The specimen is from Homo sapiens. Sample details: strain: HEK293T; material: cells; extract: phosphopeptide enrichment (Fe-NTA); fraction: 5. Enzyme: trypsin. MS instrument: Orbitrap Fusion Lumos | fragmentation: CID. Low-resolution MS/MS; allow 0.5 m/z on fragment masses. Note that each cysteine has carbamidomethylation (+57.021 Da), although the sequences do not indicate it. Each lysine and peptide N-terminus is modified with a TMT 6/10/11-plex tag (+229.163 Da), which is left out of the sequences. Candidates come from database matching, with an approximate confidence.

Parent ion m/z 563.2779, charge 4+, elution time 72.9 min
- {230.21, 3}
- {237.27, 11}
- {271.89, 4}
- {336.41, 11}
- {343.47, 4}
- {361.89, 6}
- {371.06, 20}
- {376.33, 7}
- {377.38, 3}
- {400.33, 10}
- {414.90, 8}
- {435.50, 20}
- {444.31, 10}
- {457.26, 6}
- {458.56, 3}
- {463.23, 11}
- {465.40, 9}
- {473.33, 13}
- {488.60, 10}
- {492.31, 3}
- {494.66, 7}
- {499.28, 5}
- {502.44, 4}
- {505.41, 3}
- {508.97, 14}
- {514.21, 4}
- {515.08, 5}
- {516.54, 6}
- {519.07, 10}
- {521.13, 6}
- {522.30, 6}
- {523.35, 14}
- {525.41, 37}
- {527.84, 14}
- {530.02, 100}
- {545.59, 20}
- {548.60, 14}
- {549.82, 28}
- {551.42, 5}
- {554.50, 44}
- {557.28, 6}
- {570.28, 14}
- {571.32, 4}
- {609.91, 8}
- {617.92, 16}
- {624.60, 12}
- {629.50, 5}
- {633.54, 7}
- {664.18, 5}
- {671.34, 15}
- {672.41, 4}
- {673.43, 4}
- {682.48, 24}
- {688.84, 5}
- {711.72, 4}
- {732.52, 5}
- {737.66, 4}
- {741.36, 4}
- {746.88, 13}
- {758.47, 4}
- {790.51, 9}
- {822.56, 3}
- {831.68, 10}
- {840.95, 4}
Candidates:
1. GGLLTSEEDSGFSTS[+79.9663]PK | good
PTMs: phosphorylation on S15
Formula: C88[13C]8H155N20[15N]2O37P
Calculated mass: 2249.0870 Da
Precursor mass error: -2.0 ppm
Matched intensity: 23%
Protein's organism: Homo sapiens
Neutral mass: 2249.082 Da
Annotation:
376.33,y1
473.33,y2
237.27,y2++
617.92,y9++
682.48,y10++
746.88,y11++
790.51,y12++
457.26,b3
570.28,b4
671.34,b5
758.47,b6
508.97,b8++
609.91,b10++
571.32,b4 iso1
672.41,b5 iso1